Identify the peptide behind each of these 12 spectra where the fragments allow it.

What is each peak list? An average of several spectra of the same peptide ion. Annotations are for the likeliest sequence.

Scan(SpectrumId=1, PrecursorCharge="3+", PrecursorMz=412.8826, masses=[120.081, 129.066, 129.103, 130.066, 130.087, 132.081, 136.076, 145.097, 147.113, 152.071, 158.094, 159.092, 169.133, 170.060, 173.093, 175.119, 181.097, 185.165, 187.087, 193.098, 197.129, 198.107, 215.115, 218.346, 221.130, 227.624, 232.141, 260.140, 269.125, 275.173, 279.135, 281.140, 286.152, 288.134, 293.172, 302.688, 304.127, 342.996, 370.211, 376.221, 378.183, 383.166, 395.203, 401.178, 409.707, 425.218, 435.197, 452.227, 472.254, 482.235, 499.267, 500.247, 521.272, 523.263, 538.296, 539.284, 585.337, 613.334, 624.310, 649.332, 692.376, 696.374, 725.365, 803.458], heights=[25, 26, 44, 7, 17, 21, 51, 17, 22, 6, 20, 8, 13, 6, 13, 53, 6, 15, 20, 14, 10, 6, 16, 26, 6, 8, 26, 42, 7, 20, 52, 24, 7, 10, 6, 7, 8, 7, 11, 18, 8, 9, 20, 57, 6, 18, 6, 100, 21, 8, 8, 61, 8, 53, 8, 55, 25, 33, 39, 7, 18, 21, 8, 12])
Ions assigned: 175.119 = y1 +R; 232.141 = y2 +G; 395.203 = y3 +Y; 198.107 = y3++; 452.227 = y4 +G; 523.263 = y5 +A; 624.310 = y6 +T; 286.152 = b2 +ER; 401.178 = b3 +D; 500.247 = b4 +V; 613.334 = b5 +L; 158.094 = y1-NH3; 215.115 = y2-NH3; 378.183 = y3-NH3; 435.197 = y4-NH3; 269.125 = b2-NH3; 383.166 = b3-H2O; 482.235 = b4-H2O; 696.374 = b6-H2O; 472.254 = a4; 585.337 = a5; 129.066 = internal AG; 145.097 = internal TA-CO; 173.093 = internal TA; 136.076 = Y immonium
Top candidate: ERDVLTAGYGR, 99%
Modified residues: none
Elemental formula: C52H85N17O18
Matched intensity: 53%
Bonds covered: 9 of 10
Order not fixed by the main ion series: E1-R2

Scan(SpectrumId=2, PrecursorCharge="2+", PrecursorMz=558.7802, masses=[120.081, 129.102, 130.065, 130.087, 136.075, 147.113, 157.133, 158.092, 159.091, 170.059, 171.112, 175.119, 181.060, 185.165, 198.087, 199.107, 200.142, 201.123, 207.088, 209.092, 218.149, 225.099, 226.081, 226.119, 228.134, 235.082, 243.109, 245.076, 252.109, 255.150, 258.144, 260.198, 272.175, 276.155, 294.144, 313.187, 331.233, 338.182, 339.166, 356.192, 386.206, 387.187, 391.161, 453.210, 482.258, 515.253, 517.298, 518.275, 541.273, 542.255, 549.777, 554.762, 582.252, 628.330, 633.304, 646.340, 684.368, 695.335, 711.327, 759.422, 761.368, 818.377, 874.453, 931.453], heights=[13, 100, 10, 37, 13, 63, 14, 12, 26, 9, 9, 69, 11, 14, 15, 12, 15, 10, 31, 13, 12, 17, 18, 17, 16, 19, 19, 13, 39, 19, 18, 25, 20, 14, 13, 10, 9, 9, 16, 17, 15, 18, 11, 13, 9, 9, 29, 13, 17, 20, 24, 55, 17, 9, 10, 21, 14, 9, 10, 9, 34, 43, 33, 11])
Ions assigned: 147.113 = y1 +K; 276.155 = y2 +E; 517.298 = y4 +LQ; 646.340 = y5 +E; 761.368 = y6 +D; 874.453 = y7 +L; 243.109 = b2 +QN; 356.192 = b3 +L; 129.102 = y1-H2O; 130.087 = y1-NH3; 258.144 = y2-H2O; 386.206 = y3-H2O; 387.187 = y3-NH3; 628.330 = y5-H2O; 225.099 = b2-H2O; 226.081 = b2-NH3; 338.182 = b3-H2O; 339.166 = b3-NH3; 453.210 = b4-H2O; 582.252 = b5-H2O; 695.335 = b6-H2O; 549.777 = p-H2O++
Top candidate: QNLDELQEK, 99%
Modified residues: none
Elemental formula: C46H77N13O19
Matched intensity: 43%
Bonds covered: 6 of 8
Order not fixed by the main ion series: Q1-N2, L6-Q7

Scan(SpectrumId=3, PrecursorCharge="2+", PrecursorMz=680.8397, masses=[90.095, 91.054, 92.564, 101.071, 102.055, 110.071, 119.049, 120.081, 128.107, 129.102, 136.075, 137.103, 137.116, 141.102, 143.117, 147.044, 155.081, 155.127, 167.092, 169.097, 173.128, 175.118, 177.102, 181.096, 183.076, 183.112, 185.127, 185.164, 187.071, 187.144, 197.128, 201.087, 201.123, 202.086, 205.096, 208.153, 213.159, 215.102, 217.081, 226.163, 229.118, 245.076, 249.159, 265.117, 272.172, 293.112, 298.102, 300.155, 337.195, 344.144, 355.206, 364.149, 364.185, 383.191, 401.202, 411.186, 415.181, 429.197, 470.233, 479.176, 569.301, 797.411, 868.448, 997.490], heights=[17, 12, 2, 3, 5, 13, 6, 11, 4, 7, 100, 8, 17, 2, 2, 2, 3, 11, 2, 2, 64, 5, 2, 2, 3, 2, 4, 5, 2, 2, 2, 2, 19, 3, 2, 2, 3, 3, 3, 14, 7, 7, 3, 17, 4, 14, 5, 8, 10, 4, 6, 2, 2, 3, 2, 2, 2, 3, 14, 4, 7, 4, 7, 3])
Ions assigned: 155.127 = y1 +K(+8.01); 226.163 = y2 +A; 355.206 = y3 +E; 470.233 = y4 +D; 569.301 = y5 +V; 797.411 = y7 +DL; 868.448 = y8 +A; 997.490 = y9 +E; 201.123 = b2 +SL; 364.185 = b3 +Y; 137.116 = y1-H2O; 208.153 = y2-H2O; 337.195 = y3-H2O; 183.112 = b2-H2O; 173.128 = a2; 183.076 = internal EA-H2O; 185.164 = internal LV-CO; 187.071 = internal AD; 201.087 = internal EA; 213.159 = internal LV; 215.102 = internal VD; 217.081 = internal DE-CO; 229.118 = internal DL; 245.076 = internal DE; 265.117 = internal YE-CO; 293.112 = internal YE; 300.155 = internal ADL; 344.144 = internal VDE; 364.149 = internal YEA; 415.181 = internal VDEA; 429.197 = internal EADL; 479.176 = internal YEAD; 102.055 = E immonium; 136.075 = Y immonium
Top candidate: SLYEADLVDEAK(+8.01), 99%
Modified residues: a heavy SILAC label on K12
Elemental formula: C53[13C]6H93N11[15N]2O23
Matched intensity: 73%
Bonds covered: 9 of 11
Order not fixed by the main ion series: S1-L2, D6-L7

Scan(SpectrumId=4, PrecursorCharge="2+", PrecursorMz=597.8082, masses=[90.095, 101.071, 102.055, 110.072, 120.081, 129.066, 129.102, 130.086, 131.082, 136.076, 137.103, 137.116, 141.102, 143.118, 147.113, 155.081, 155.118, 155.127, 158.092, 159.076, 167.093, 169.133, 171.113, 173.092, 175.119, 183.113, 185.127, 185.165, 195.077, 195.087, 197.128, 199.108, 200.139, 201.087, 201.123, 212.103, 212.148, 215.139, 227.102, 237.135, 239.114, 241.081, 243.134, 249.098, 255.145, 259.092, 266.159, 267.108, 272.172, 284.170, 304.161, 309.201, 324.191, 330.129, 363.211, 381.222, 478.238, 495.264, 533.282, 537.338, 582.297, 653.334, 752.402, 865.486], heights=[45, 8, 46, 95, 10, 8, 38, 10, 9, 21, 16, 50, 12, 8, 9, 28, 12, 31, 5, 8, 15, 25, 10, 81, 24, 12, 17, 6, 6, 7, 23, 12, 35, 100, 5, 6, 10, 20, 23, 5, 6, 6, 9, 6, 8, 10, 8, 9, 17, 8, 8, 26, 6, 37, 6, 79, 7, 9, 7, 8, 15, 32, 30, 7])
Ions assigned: 155.127 = y1 +K(+8.01); 284.170 = y2 +E; 381.222 = y3 +P; 495.264 = y4 +N; 582.297 = y5 +S; 653.334 = y6 +A; 752.402 = y7 +V; 865.486 = y8 +I; 201.087 = b2 +AE; 330.129 = b3 +E; 137.116 = y1-H2O; 266.159 = y2-H2O; 363.211 = y3-H2O; 478.238 = y4-NH3; 173.092 = a2; 102.055 = E immonium
Top candidate: AEEIVASNPEK(+8.01), 99%
Modified residues: a heavy SILAC label on K11
Elemental formula: C44[13C]6H83N11[15N]2O20
Matched intensity: 43%
Bonds covered: 9 of 10
Order not fixed by the main ion series: A1-E2

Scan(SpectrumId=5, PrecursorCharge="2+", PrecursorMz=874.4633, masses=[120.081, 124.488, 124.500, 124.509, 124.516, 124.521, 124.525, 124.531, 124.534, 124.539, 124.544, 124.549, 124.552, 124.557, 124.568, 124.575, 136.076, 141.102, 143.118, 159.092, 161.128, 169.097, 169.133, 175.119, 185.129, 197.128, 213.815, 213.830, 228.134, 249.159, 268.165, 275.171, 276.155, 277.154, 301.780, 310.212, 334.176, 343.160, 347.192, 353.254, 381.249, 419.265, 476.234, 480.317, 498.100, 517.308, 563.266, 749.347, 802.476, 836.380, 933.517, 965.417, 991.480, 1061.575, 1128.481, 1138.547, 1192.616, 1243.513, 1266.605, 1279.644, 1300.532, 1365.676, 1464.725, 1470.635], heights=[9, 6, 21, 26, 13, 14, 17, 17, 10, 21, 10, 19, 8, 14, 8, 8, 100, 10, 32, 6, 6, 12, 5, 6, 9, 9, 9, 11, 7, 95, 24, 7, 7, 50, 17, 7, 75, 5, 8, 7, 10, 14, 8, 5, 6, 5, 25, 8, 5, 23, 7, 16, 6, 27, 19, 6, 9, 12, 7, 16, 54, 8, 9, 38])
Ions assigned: 175.119 = y1 +R; 517.308 = y5; 802.476 = y8 +TAL; 933.517 = y9 +M; 1061.575 = y11 +GA; 1192.616 = y12 +M; 1279.644 = y13 +S; 1464.725 = y16 +GGA; 185.129 = b2 +LA
Top candidate: LAVGGASMGAMTALGITAR, 90%
Modified residues: none
Elemental formula: C73H130N22O23S2
Matched intensity: 9%
Bonds covered: 9 of 18
Order not fixed by the main ion series: L1-A2, G4-A6, G9-A10, T12-L14, G15-A18

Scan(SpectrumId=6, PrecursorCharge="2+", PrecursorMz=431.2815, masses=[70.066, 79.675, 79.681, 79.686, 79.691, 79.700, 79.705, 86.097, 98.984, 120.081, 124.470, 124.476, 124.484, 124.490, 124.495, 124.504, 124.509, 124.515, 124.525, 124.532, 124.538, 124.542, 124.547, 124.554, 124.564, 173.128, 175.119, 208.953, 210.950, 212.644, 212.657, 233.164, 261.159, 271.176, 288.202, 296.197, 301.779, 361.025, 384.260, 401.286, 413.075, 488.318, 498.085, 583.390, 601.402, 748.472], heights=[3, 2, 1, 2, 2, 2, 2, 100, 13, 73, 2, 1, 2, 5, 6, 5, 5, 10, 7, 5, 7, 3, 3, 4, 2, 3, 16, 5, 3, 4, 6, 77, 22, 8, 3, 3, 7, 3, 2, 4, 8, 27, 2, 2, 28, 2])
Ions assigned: 175.119 = y1 +R; 288.202 = y2 +L; 401.286 = y3 +I; 488.318 = y4 +S; 601.402 = y5 +L; 748.472 = y6 +F; 261.159 = b2 +LF; 271.176 = y2-NH3; 384.260 = y3-NH3; 583.390 = y5-H2O; 233.164 = a2; 86.097 = L/I immonium; 120.081 = F immonium
Top candidate: LFLSILR, 99%
Modified residues: none
Elemental formula: C42H72N10O9
Matched intensity: 72%
Bonds covered: 6 of 6
Order not fixed by the main ion series: none

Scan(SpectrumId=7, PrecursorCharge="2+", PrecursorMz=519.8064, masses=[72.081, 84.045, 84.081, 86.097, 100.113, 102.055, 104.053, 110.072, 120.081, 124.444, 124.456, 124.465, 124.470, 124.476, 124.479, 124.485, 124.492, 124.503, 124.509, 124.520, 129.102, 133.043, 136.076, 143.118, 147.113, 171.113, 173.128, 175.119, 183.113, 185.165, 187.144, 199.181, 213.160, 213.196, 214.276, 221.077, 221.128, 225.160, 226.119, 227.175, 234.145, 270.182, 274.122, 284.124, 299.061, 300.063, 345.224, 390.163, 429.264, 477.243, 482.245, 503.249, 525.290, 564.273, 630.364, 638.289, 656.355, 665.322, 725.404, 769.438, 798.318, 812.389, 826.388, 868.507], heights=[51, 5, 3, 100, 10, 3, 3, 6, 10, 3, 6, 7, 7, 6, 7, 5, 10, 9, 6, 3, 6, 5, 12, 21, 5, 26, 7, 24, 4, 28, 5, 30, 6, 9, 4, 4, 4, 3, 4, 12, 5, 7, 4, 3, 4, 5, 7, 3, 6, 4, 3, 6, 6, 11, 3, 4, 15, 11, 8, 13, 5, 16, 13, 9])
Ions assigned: 175.119 = y1 +R; 525.290 = y4 +HNV; 725.404 = y6 +SL; 183.113 = b2-H2O; 173.128 = a2; 72.081 = V immonium; 86.097 = L/I immonium; 110.072 = H immonium
Top candidate: VTLSLHNVR, 90%
Modified residues: none
Elemental formula: C45H79N15O13
Matched intensity: 32%
Bonds covered: 3 of 8
Order not fixed by the main ion series: V1-L3, S4-L5, H6-V8

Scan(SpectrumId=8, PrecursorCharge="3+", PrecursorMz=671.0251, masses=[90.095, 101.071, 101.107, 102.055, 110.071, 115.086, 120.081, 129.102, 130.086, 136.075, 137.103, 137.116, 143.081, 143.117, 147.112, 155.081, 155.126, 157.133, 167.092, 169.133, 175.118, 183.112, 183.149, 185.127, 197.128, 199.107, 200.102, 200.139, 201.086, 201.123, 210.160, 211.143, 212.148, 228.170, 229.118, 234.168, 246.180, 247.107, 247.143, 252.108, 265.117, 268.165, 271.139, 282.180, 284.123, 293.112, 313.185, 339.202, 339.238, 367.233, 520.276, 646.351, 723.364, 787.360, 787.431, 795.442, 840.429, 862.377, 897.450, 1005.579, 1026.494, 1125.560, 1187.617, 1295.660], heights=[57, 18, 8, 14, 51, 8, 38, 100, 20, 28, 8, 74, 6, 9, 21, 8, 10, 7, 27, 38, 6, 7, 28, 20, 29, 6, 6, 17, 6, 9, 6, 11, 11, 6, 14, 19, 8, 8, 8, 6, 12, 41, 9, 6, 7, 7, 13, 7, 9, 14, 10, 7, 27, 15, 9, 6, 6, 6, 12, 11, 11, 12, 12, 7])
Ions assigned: 147.112 = y1 +K; 246.180 = y2 +V; 646.351 = y6; 840.429 = y7 +H(+57.02); 897.450 = y8 +G; 1026.494 = y9 +E; 1125.560 = y10 +V; 1295.660 = y12 +AV; 228.170 = b2 +KV; 520.276 = b4 +EY; 787.431 = b7 +PVA; 129.102 = y1-H2O; 130.086 = y1-NH3; 201.123 = y4-NH3++; 210.160 = b2-H2O; 211.143 = b2-NH3; 339.202 = b3-H2O; 101.107 = a1; 268.165 = internal PVA; 367.233 = internal PVAV; 102.055 = E immonium; 110.071 = H immonium; 136.075 = Y immonium
Top candidate: KVEYPVAVVEGH(+57.02)NNATVK, 98%
Modified residues: carbamidomethylation on H12
Elemental formula: C89H143N25O28
Matched intensity: 39%
Bonds covered: 11 of 17
Order not fixed by the main ion series: K1-V2, E3-Y4, P5-V6, N13-T16

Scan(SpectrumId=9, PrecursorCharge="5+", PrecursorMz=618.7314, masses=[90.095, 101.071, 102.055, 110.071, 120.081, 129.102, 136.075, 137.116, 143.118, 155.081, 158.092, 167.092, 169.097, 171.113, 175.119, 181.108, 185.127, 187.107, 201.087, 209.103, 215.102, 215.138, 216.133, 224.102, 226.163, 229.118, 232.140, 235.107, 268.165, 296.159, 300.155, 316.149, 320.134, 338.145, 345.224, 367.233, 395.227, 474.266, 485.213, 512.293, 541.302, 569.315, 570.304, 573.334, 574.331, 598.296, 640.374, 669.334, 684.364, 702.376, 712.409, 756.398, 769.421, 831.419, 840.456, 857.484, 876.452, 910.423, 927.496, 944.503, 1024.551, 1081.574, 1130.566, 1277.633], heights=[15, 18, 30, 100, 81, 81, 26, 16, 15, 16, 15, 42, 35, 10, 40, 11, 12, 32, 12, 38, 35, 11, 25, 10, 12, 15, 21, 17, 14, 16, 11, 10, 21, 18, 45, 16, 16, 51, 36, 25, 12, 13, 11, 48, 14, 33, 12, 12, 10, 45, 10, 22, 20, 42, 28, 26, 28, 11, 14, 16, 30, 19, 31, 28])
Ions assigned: 175.119 = y1 +R; 569.315 = y4 +SLH(+57.02); 927.496 = y8; 1081.574 = y10 +PG; 209.103 = b2 +HA; 338.145 = b3 +E; 485.213 = b4 +F; 598.296 = b5 +L; 669.334 = b6 +A; 158.092 = y1-NH3; 320.134 = b3-H2O; 181.108 = a2; 570.304 = a5; 268.165 = internal LPG; 367.233 = internal VLPG; 101.071 = Q immonium; 102.055 = E immonium; 110.071 = H immonium; 120.081 = F immonium
Top candidate: HAEFLAQDDGVIHLLHVLPGSASLSLH(+57.02)R, 50% or HAEFLAQDDGVIH(+57.02)LLHVLPGSASLSLHR, 15% or HAEFLAQDDGVIHLLH(+57.02)VLPGSASLSLHR, 15% or anything else, 20%
The doubt is over which residue is modified.

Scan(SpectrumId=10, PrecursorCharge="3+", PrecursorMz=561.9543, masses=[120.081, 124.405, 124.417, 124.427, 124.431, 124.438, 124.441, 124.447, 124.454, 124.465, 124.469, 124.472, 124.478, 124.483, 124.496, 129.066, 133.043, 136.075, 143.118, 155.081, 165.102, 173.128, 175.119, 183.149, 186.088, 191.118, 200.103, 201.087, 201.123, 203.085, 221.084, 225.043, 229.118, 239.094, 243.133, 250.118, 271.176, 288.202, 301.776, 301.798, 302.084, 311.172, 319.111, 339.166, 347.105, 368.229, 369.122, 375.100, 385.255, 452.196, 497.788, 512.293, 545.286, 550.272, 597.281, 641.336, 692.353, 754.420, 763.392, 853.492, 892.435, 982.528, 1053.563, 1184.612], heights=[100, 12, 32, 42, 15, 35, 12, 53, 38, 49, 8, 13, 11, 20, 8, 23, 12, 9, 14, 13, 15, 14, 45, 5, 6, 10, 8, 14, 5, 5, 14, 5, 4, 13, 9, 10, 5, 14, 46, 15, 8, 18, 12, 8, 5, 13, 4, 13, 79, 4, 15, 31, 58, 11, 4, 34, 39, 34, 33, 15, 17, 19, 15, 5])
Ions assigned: 175.119 = y1 +R; 288.202 = y2 +I; 512.293 = y4 +SH; 641.336 = y5 +E; 754.420 = y6 +L; 853.492 = y7 +V; 982.528 = y8 +E; 1053.563 = y9 +A; 129.066 = b2 +GA; 200.103 = b3 +A; 271.176 = y2-NH3
Top candidate: GAANGLM(+15.99)AEVLESHIR, 99%
Modified residues: oxidation on M7
Elemental formula: C70H118N22O24S
Matched intensity: 19%
Bonds covered: 10 of 15
Order not fixed by the main ion series: G1-A2, N4-M7, S13-H14

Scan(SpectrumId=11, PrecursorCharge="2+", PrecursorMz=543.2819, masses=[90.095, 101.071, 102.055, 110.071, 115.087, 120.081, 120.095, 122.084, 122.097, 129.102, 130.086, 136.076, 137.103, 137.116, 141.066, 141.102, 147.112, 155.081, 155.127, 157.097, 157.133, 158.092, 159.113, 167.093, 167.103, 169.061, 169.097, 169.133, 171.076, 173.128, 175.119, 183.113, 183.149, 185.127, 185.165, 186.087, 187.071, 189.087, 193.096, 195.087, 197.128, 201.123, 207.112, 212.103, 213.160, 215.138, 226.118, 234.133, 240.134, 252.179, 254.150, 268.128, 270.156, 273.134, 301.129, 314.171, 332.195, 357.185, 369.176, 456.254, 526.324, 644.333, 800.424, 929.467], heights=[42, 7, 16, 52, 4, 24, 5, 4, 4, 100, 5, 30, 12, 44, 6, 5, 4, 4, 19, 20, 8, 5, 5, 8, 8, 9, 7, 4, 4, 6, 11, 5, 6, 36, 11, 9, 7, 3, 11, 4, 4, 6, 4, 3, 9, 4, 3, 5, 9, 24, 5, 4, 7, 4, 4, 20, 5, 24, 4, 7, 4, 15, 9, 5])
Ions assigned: 155.127 = y1 +K(+8.01); 270.156 = y2 +D; 357.185 = y3 +S; 456.254 = y4 +V; 644.333 = y6 +TS; 800.424 = y8 +GV; 929.467 = y9 +E; 157.097 = b2 +GV; 137.116 = y1-H2O; 268.128 = b3-H2O; 129.102 = a2; 102.055 = E immonium
Top candidate: GVEGVTSVSDK(+8.01), 99%
Modified residues: a heavy SILAC label on K11
Elemental formula: C38[13C]6H76N10[15N]2O19
Matched intensity: 35%
Bonds covered: 7 of 10
Order not fixed by the main ion series: G1-V2, G4-V5, T6-S7

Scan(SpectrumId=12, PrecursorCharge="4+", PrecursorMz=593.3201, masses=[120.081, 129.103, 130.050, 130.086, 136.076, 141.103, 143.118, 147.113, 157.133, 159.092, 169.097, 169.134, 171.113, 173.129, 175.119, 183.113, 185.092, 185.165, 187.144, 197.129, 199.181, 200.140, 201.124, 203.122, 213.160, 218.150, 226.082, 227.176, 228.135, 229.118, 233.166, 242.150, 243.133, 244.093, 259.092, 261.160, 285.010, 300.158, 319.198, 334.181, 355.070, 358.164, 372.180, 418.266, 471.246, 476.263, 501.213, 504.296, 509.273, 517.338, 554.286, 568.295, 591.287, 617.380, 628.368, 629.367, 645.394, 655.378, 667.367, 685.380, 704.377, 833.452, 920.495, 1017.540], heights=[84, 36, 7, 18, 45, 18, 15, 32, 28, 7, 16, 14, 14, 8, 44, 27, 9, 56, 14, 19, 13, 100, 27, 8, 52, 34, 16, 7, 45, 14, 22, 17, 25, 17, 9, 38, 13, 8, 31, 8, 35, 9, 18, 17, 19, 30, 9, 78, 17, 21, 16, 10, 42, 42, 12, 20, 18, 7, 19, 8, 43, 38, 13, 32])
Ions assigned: 147.113 = y1 +K; 218.150 = y2 +A; 319.198 = y3 +T; 418.266 = y4 +V; 517.338 = y5 +V; 645.394 = y6 +Q; 833.452 = y8 +GM; 920.495 = y9 +S; 1017.540 = y10 +P; 509.273 = y10++; 243.133 = b2 +IE; 372.180 = b3 +E; 471.246 = b4 +V; 685.380 = b6 +LT; 129.103 = y1-H2O; 130.086 = y1-NH3; 200.140 = y2-H2O; 201.124 = y2-NH3; 628.368 = y6-NH3; 667.367 = b6-H2O; 358.164 = internal EEV; 501.213 = internal PSGMQ
Top candidate: IEEVLTLALQNEPSGMQVVTAK, 99%
Modified residues: none
Elemental formula: C103H176N26O35S
Matched intensity: 35%
Bonds covered: 13 of 21
Order not fixed by the main ion series: I1-E2, L5-T6, L7-E12, G15-M16

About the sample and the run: Sample from Escherichia coli. Fragmentation | HCD.